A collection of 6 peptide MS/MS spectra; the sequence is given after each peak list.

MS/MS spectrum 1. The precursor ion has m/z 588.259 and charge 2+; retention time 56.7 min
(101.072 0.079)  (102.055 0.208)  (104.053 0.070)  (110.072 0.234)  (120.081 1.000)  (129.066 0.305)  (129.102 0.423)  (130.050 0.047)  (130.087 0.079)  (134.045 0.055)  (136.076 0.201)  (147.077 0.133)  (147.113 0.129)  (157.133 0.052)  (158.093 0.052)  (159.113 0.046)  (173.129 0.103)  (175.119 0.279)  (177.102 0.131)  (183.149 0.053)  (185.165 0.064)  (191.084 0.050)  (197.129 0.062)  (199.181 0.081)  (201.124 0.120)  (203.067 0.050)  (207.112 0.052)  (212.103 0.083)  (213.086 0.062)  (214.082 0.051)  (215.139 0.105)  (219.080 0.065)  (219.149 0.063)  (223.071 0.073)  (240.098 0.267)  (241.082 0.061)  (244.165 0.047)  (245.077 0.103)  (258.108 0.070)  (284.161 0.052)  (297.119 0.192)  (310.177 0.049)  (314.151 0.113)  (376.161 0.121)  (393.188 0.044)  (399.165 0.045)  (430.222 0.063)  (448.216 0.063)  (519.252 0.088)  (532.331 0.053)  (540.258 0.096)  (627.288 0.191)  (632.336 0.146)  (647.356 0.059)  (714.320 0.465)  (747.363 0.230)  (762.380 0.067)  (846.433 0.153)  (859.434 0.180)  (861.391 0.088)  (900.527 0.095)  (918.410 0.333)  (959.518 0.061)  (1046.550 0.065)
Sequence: EQGFSSFW[Dioxidation]R (prob. 0.90)
Modified residues: dioxidation on W8
Elemental formula: C53H70N14O17
Peak annotations:
(101.072 0.079)(Imm-Q)  (102.055 0.208)(a(1))  (104.053 0.070)(unknown)  (110.072 0.234)(unknown)  (120.081 1.000)(Imm-F)  (129.066 0.305)(unknown)  (129.102 0.423)(unknown)  (130.050 0.047)(unknown)  (130.087 0.079)(unknown)  (134.045 0.055)(unknown)  (136.076 0.201)(unknown)  (147.077 0.133)(unknown)  (147.113 0.129)(unknown)  (157.133 0.052)(unknown)  (158.093 0.052)(y(1)-NH3)  (159.113 0.046)(unknown)  (173.129 0.103)(unknown)  (175.119 0.279)(y(1))  (177.102 0.131)(unknown)  (183.149 0.053)(unknown)  (185.165 0.064)(unknown)  (191.084 0.050)(unknown)  (197.129 0.062)(unknown)  (199.181 0.081)(unknown)  (201.124 0.120)(unknown)  (203.067 0.050)(unknown)  (207.112 0.052)(unknown)  (212.103 0.083)(unknown)  (213.086 0.062)(unknown)  (214.082 0.051)(unknown)  (215.139 0.105)(unknown)  (219.080 0.065)(unknown)  (219.149 0.063)(unknown)  (223.071 0.073)(unknown)  (240.098 0.267)(b(2)-H2O)  (241.082 0.061)(b(2)-NH3)  (244.165 0.047)(unknown)  (245.077 0.103)(unknown)  (258.108 0.070)(b(2))  (284.161 0.052)(unknown)  (297.119 0.192)(b(3)-H2O)  (310.177 0.049)(unknown)  (314.151 0.113)(y(4)²⁺)  (376.161 0.121)(y(2)-NH3)  (393.188 0.044)(y(2))  (399.165 0.045)(unknown)  (430.222 0.063)(unknown)  (448.216 0.063)(unknown)  (519.252 0.088)(unknown)  (532.331 0.053)(unknown)  (540.258 0.096)(y(3))  (627.288 0.191)(y(4))  (632.336 0.146)(unknown)  (647.356 0.059)(unknown)  (714.320 0.465)(y(5))  (747.363 0.230)(unknown)  (762.380 0.067)(unknown)  (846.433 0.153)(unknown)  (859.434 0.180)(unknown)  (861.391 0.088)(y(6))  (900.527 0.095)(unknown)  (918.410 0.333)(y(7))  (959.518 0.061)(unknown)  (1046.550 0.065)(unknown)

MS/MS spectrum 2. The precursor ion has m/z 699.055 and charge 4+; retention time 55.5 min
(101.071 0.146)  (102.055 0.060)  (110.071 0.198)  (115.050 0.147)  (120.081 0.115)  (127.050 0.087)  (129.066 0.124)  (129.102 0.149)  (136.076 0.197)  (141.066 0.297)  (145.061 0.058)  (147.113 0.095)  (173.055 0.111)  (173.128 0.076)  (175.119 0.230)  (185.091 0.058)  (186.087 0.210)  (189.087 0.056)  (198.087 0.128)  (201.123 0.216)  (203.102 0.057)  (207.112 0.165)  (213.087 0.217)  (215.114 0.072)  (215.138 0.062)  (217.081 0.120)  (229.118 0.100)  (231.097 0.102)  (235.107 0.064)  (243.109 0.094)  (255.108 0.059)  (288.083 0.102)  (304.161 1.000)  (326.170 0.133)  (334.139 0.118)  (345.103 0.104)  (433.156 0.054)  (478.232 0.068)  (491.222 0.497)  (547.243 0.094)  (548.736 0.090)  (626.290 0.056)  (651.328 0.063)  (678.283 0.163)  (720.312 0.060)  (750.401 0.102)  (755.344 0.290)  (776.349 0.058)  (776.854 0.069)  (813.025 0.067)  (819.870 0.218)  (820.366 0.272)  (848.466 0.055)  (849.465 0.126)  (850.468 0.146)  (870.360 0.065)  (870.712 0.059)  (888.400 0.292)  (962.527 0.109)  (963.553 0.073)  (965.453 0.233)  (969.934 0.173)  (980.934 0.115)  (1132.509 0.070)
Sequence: GGAGN[Deamidated]GDPDLYHSLINDDYRDQDER (prob. 0.90)
Modified residues: deamidation on N5
Elemental formula: C115H169N35O47
Species: Drosophila melanogaster
Peak annotations:
(101.071 0.146)(Imm-Q)  (102.055 0.060)(Imm-E)  (110.071 0.198)(Imm-H)  (115.050 0.147)(b(2))  (120.081 0.115)(unknown)  (127.050 0.087)(unknown)  (129.066 0.124)(internal-GA)  (129.102 0.149)(unknown)  (136.076 0.197)(Imm-Y)  (141.066 0.297)(unknown)  (145.061 0.058)(internal-GN[Deamidated]-CO)  (147.113 0.095)(unknown)  (173.055 0.111)(internal-GN[Deamidated])  (173.128 0.076)(internal-SL-CO)  (175.119 0.230)(y(1))  (185.091 0.058)(internal-DP-CO)  (186.087 0.210)(b(3))  (189.087 0.056)(unknown)  (198.087 0.128)(unknown)  (201.123 0.216)(internal-SL)  (203.102 0.057)(unknown)  (207.112 0.165)(unknown)  (213.087 0.217)(internal-DP)  (215.114 0.072)(a(4))  (215.138 0.062)(unknown)  (217.081 0.120)(unknown)  (229.118 0.100)(internal-DL)  (231.097 0.102)(unknown)  (235.107 0.064)(unknown)  (243.109 0.094)(b(4))  (255.108 0.059)(unknown)  (288.083 0.102)(internal-N[Deamidated]GD)  (304.161 1.000)(y(2))  (326.170 0.133)(internal-PDL)  (334.139 0.118)(unknown)  (345.103 0.104)(internal-NDD)  (433.156 0.054)(unknown)  (478.232 0.068)(unknown)  (491.222 0.497)(y(7)²⁺)  (547.243 0.094)(y(4))  (548.736 0.090)(y(8)²⁺)  (626.290 0.056)(internal-PDLYH)  (651.328 0.063)(unknown)  (678.283 0.163)(unknown)  (720.312 0.060)(unknown)  (750.401 0.102)(unknown)  (755.344 0.290)(y(18)³⁺)  (776.349 0.058)(y(12)²⁺)  (776.854 0.069)(y(12)²⁺ M+1)  (813.025 0.067)(unknown)  (819.870 0.218)(y(13)²⁺)  (820.366 0.272)(y(13)²⁺ M+1)  (848.466 0.055)(unknown)  (849.465 0.126)(unknown)  (850.468 0.146)(unknown)  (870.360 0.065)(unknown)  (870.712 0.059)(unknown)  (888.400 0.292)(y(14)²⁺)  (962.527 0.109)(unknown)  (963.553 0.073)(unknown)  (965.453 0.233)(unknown)  (969.934 0.173)(y(15)²⁺)  (980.934 0.115)(unknown)  (1132.509 0.070)(y(18)²⁺)

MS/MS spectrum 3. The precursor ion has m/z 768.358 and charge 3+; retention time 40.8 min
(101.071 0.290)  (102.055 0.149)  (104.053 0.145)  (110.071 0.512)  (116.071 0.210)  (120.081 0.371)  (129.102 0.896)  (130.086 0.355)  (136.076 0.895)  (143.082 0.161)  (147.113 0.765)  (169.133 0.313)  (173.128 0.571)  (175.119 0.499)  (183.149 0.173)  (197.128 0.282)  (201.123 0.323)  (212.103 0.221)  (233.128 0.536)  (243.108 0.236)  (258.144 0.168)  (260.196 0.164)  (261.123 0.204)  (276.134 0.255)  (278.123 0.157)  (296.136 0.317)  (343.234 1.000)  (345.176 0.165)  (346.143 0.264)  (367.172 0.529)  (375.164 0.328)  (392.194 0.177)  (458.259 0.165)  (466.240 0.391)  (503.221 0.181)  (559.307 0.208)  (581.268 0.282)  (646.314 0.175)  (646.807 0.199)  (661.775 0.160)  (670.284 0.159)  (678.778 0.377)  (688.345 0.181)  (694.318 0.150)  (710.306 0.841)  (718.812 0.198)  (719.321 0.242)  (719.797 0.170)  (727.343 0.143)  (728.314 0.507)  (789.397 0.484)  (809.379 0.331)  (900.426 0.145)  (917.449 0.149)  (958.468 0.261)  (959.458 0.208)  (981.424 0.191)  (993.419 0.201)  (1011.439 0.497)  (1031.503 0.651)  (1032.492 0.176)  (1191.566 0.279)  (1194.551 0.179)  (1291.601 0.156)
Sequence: ASHAVDEVSDPYNQTETDPVK selected as M+1 (prob. 0.99)
Modified residues: none
Elemental formula: C97H148N26O39
Species: Drosophila melanogaster
Peak annotations:
(101.071 0.290)(Imm-Q)  (102.055 0.149)(Imm-E)  (104.053 0.145)(unknown)  (110.071 0.512)(Imm-H)  (116.071 0.210)(unknown)  (120.081 0.371)(unknown)  (129.102 0.896)(y(1)-H2O)  (130.086 0.355)(y(1)-NH3)  (136.076 0.895)(Imm-Y)  (143.082 0.161)(unknown)  (147.113 0.765)(y(1))  (169.133 0.313)(internal-PV-CO)  (173.128 0.571)(unknown)  (175.119 0.499)(unknown)  (183.149 0.173)(unknown)  (197.128 0.282)(internal-PV)  (201.123 0.323)(unknown)  (212.103 0.221)(unknown)  (233.128 0.536)(internal-PY-CO)  (243.108 0.236)(internal-NQ)  (258.144 0.168)(unknown)  (260.196 0.164)(unknown)  (261.123 0.204)(internal-PY)  (276.134 0.255)(unknown)  (278.123 0.157)(b(3)-H2O)  (296.136 0.317)(b(3))  (343.234 1.000)(y(3))  (345.176 0.165)(unknown)  (346.143 0.264)(unknown)  (367.172 0.529)(b(4))  (375.164 0.328)(internal-PYN)  (392.194 0.177)(unknown)  (458.259 0.165)(y(4))  (466.240 0.391)(b(5))  (503.221 0.181)(internal-PYNQ)  (559.307 0.208)(y(5))  (581.268 0.282)(b(6))  (646.314 0.175)(y(11)²⁺)  (646.807 0.199)(unknown)  (661.775 0.160)(unknown)  (670.284 0.159)(unknown)  (678.778 0.377)(unknown)  (688.345 0.181)(y(6))  (694.318 0.150)(unknown)  (710.306 0.841)(b(7))  (718.812 0.198)(unknown)  (719.321 0.242)(unknown)  (719.797 0.170)(unknown)  (727.343 0.143)(unknown)  (728.314 0.507)(unknown)  (789.397 0.484)(y(7))  (809.379 0.331)(b(8))  (900.426 0.145)(y(8)-NH3)  (917.449 0.149)(y(8))  (958.468 0.261)(unknown)  (959.458 0.208)(unknown)  (981.424 0.191)(unknown)  (993.419 0.201)(b(10)-H2O)  (1011.439 0.497)(b(10))  (1031.503 0.651)(y(9))  (1032.492 0.176)(unknown)  (1191.566 0.279)(unknown)  (1194.551 0.179)(y(10))  (1291.601 0.156)(y(11))

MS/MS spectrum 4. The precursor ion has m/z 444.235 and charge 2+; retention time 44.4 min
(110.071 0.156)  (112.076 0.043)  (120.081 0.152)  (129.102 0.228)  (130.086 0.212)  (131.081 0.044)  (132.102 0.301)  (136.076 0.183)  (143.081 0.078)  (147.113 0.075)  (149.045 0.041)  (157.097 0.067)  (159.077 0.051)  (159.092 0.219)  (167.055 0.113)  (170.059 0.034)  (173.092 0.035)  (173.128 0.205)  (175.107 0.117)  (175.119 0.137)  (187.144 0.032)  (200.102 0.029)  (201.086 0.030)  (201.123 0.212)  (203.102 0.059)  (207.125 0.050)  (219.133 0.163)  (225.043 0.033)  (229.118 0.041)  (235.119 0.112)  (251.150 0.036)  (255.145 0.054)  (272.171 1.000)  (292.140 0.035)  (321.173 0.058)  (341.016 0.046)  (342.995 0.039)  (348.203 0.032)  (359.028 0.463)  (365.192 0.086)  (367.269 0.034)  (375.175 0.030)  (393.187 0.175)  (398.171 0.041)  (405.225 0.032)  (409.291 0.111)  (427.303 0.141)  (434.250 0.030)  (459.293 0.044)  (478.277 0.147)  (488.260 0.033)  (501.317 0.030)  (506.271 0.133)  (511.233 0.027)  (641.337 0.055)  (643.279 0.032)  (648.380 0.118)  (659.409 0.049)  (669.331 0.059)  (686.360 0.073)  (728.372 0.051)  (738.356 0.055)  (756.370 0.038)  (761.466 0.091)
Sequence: TGPHIYSI (prob. 0.98)
Modified residues: none
Elemental formula: C41H62N10O12
Species: Drosophila melanogaster
Peak annotations:
(110.071 0.156)(Imm-H)  (112.076 0.043)(unknown)  (120.081 0.152)(unknown)  (129.102 0.228)(unknown)  (130.086 0.212)(unknown)  (131.081 0.044)(a(2))  (132.102 0.301)(y(1))  (136.076 0.183)(Imm-Y)  (143.081 0.078)(unknown)  (147.113 0.075)(unknown)  (149.045 0.041)(unknown)  (157.097 0.067)(unknown)  (159.077 0.051)(b(2))  (159.092 0.219)(unknown)  (167.055 0.113)(unknown)  (170.059 0.034)(unknown)  (173.092 0.035)(unknown)  (173.128 0.205)(unknown)  (175.107 0.117)(unknown)  (175.119 0.137)(unknown)  (187.144 0.032)(unknown)  (200.102 0.029)(unknown)  (201.086 0.030)(unknown)  (201.123 0.212)(y(2)-H2O)  (203.102 0.059)(unknown)  (207.125 0.050)(unknown)  (219.133 0.163)(y(2))  (225.043 0.033)(unknown)  (229.118 0.041)(unknown)  (235.119 0.112)(unknown)  (251.150 0.036)(unknown)  (255.145 0.054)(unknown)  (272.171 1.000)(unknown)  (292.140 0.035)(internal-GPH)  (321.173 0.058)(unknown)  (341.016 0.046)(unknown)  (342.995 0.039)(unknown)  (348.203 0.032)(internal-PHI)  (359.028 0.463)(unknown)  (365.192 0.086)(a(4))  (367.269 0.034)(unknown)  (375.175 0.030)(b(4)-H2O)  (393.187 0.175)(b(4))  (398.171 0.041)(unknown)  (405.225 0.032)(internal-GPHI)  (409.291 0.111)(unknown)  (427.303 0.141)(unknown)  (434.250 0.030)(unknown)  (459.293 0.044)(unknown)  (478.277 0.147)(a(5))  (488.260 0.033)(b(5)-H2O)  (501.317 0.030)(unknown)  (506.271 0.133)(b(5))  (511.233 0.027)(unknown)  (641.337 0.055)(a(6))  (643.279 0.032)(unknown)  (648.380 0.118)(unknown)  (659.409 0.049)(unknown)  (669.331 0.059)(b(6))  (686.360 0.073)(unknown)  (728.372 0.051)(a(7))  (738.356 0.055)(b(7)-H2O)  (756.370 0.038)(b(7))  (761.466 0.091)(unknown)

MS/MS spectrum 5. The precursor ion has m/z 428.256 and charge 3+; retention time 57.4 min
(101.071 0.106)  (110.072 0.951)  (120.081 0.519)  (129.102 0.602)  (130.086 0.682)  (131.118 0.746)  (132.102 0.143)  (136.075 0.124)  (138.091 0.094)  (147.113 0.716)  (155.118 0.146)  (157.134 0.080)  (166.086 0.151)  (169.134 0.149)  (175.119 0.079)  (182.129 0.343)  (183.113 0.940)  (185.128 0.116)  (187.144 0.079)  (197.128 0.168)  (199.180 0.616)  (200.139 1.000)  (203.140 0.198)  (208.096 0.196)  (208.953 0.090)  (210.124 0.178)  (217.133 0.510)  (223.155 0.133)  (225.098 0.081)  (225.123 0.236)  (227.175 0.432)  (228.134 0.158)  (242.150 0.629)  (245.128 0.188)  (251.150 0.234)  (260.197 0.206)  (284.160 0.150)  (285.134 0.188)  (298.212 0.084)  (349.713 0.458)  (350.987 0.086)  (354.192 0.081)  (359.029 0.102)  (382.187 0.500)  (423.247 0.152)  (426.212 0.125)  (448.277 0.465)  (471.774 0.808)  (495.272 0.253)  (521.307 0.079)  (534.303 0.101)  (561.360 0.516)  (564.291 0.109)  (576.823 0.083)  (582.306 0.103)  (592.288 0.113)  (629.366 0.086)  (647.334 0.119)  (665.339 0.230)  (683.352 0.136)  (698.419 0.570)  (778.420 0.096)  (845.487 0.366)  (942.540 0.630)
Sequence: IQVPFHISTIK (prob. 0.99)
Modified residues: none
Elemental formula: C61H99N15O15
Species: Drosophila melanogaster
Peak annotations:
(101.071 0.106)(Imm-Q)  (110.072 0.951)(Imm-H)  (120.081 0.519)(Imm-F)  (129.102 0.602)(y(1)-H2O)  (130.086 0.682)(y(1)-NH3)  (131.118 0.746)(unknown)  (132.102 0.143)(unknown)  (136.075 0.124)(unknown)  (138.091 0.094)(unknown)  (147.113 0.716)(y(1))  (155.118 0.146)(unknown)  (157.134 0.080)(unknown)  (166.086 0.151)(unknown)  (169.134 0.149)(internal-VP-CO)  (175.119 0.079)(unknown)  (182.129 0.343)(unknown)  (183.113 0.940)(unknown)  (185.128 0.116)(unknown)  (187.144 0.079)(unknown)  (197.128 0.168)(internal-VP)  (199.180 0.616)(unknown)  (200.139 1.000)(internal-QV-CO)  (203.140 0.198)(unknown)  (208.096 0.196)(unknown)  (208.953 0.090)(unknown)  (210.124 0.178)(unknown)  (217.133 0.510)(internal-PF-CO)  (223.155 0.133)(internal-HI-CO)  (225.098 0.081)(unknown)  (225.123 0.236)(b(2)-NH3)  (227.175 0.432)(unknown)  (228.134 0.158)(internal-QV)  (242.150 0.629)(b(2))  (245.128 0.188)(internal-PF)  (251.150 0.234)(internal-HI)  (260.197 0.206)(y(2))  (284.160 0.150)(unknown)  (285.134 0.188)(internal-FH)  (298.212 0.084)(unknown)  (349.713 0.458)(y(6)²⁺)  (350.987 0.086)(unknown)  (354.192 0.081)(unknown)  (359.029 0.102)(unknown)  (382.187 0.500)(internal-PFH)  (423.247 0.152)(y(7)²⁺)  (426.212 0.125)(unknown)  (448.277 0.465)(y(4))  (471.774 0.808)(y(8)²⁺)  (495.272 0.253)(internal-PFHI)  (521.307 0.079)(y(9)²⁺)  (534.303 0.101)(unknown)  (561.360 0.516)(y(5))  (564.291 0.109)(unknown)  (576.823 0.083)(y(10)-NH3²⁺)  (582.306 0.103)(internal-PFHIS)  (592.288 0.113)(unknown)  (629.366 0.086)(unknown)  (647.334 0.119)(unknown)  (665.339 0.230)(unknown)  (683.352 0.136)(internal-PFHIST)  (698.419 0.570)(y(6))  (778.420 0.096)(unknown)  (845.487 0.366)(y(7))  (942.540 0.630)(y(8))

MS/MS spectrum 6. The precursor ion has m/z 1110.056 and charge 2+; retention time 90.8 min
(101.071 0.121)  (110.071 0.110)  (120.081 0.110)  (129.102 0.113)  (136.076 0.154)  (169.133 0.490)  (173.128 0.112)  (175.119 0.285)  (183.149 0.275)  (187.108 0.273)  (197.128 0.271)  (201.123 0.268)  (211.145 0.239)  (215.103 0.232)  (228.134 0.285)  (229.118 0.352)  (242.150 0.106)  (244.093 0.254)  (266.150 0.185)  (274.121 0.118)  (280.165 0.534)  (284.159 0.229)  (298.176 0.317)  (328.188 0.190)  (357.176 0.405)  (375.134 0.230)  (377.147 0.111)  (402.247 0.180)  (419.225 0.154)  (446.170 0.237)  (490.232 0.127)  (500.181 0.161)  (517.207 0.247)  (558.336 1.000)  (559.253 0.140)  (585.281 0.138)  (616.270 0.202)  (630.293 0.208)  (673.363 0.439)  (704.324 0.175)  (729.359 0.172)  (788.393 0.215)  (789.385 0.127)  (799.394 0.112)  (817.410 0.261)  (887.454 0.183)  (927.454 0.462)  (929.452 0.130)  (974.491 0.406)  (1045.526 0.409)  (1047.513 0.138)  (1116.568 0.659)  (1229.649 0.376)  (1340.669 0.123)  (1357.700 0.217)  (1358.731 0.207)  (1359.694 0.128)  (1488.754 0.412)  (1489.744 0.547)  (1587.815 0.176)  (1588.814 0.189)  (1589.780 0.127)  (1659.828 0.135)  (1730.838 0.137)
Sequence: INEMAAVMQLAASVDDGVVQR selected as M+2 (prob. 0.99)
Modified residues: none
Elemental formula: C92H157N27O32S2
Species: Drosophila melanogaster
Peak annotations:
(101.071 0.121)(Imm-Q)  (110.071 0.110)(unknown)  (120.081 0.110)(unknown)  (129.102 0.113)(unknown)  (136.076 0.154)(unknown)  (169.133 0.490)(unknown)  (173.128 0.112)(unknown)  (175.119 0.285)(y(1))  (183.149 0.275)(unknown)  (187.108 0.273)(unknown)  (197.128 0.271)(unknown)  (201.123 0.268)(unknown)  (211.145 0.239)(unknown)  (215.103 0.232)(unknown)  (228.134 0.285)(b(2))  (229.118 0.352)(unknown)  (242.150 0.106)(internal-AAV)  (244.093 0.254)(unknown)  (266.150 0.185)(unknown)  (274.121 0.118)(internal-MAA)  (280.165 0.534)(unknown)  (284.159 0.229)(unknown)  (298.176 0.317)(unknown)  (328.188 0.190)(unknown)  (357.176 0.405)(b(3))  (375.134 0.230)(internal-NEM)  (377.147 0.111)(unknown)  (402.247 0.180)(y(3))  (419.225 0.154)(unknown)  (446.170 0.237)(internal-NEMA)  (490.232 0.127)(unknown)  (500.181 0.161)(unknown)  (517.207 0.247)(unknown)  (558.336 1.000)(y(5))  (559.253 0.140)(b(5))  (585.281 0.138)(unknown)  (616.270 0.202)(unknown)  (630.293 0.208)(b(6))  (673.363 0.439)(y(6))  (704.324 0.175)(unknown)  (729.359 0.172)(b(7))  (788.393 0.215)(y(7))  (789.385 0.127)(unknown)  (799.394 0.112)(unknown)  (817.410 0.261)(unknown)  (887.454 0.183)(y(8))  (927.454 0.462)(unknown)  (929.452 0.130)(unknown)  (974.491 0.406)(y(9))  (1045.526 0.409)(y(10))  (1047.513 0.138)(unknown)  (1116.568 0.659)(y(11))  (1229.649 0.376)(y(12))  (1340.669 0.123)(y(13)-NH3)  (1357.700 0.217)(y(13))  (1358.731 0.207)(unknown)  (1359.694 0.128)(unknown)  (1488.754 0.412)(y(14))  (1489.744 0.547)(unknown)  (1587.815 0.176)(y(15))  (1588.814 0.189)(y(15) M+1)  (1589.780 0.127)(unknown)  (1659.828 0.135)(unknown)  (1730.838 0.137)(unknown)

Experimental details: The sample is from Drosophila melanogaster. Digested with trypsin. Instrument = Q Exactive; fragmentation = HCD.